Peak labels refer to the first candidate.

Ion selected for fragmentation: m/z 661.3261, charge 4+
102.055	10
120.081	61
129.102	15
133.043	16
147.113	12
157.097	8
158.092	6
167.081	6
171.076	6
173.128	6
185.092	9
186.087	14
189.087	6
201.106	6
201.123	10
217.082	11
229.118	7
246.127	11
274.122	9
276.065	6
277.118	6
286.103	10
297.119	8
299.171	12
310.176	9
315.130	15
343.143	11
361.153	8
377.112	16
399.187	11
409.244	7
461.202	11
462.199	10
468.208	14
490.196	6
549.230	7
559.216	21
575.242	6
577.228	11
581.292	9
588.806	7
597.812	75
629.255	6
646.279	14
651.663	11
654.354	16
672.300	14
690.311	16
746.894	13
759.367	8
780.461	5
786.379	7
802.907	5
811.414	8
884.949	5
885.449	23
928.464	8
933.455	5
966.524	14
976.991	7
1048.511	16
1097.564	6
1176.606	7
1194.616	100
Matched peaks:
102.06: immonium E
120.08: immonium F
129.10: y1-18
133.04: immonium C(cam)
147.11: y1
157.10: internal-PS-28
158.09: internal-NA-28
167.08: internal-PS-18
173.13: internal-LS-28
185.09: internal-PS
186.09: internal-NA
189.09: a2
201.12: internal-LS
217.08: b2
246.13: internal-C[+57.0215]L-28
274.12: internal-C[+57.0215]L
276.07: internal-DC[+57.0215]
277.12: internal-FE
297.12: internal-ENA-18
299.17: internal-NAI
310.18: y2
315.13: internal-ENA
343.14: internal-C[+57.0215]LS-18
361.15: internal-C[+57.0215]LS
377.11: b3
409.24: y3
461.20: internal-PSFE
462.20: a4
490.20: b4
549.23: a5
559.22: b5-18
575.24: internal-PSFEN
577.23: b5
588.81: y10-18(2+)
597.81: y10(2+)
646.28: internal-PSFENA
651.66: y17(3+)
654.35: y11(2+)
672.30: b6-18
690.31: b6
746.89: y13(2+)
780.46: y6
802.91: y14-17(2+)
811.41: y14(2+)
884.95: y15(2+)
928.46: y16(2+)
966.52: y8
976.99: y17(2+)
1097.56: y9
1176.61: y10-18
1194.62: y10
Sequences that fit:
1. TDC[+57.0215]LSLPSFENAIPMGEKKDVYK	99%
Modified residues: carbamidomethylation on C3
Calculated mass: 2641.2768 Da
Cleavages seen: 17 of 22
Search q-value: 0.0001
Protein: Complement factor H (CFH, P08603)
Precursor neutral mass: 2641.275 Da

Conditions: The sample was obtained from Homo sapiens. Experimental condition: material: right atrium biopsy; clinical group: mitral valve regurgitation; fraction: 2. Cleavage enzyme: trypsin. Instrument and fragmentation method: Q Exactive, HCD.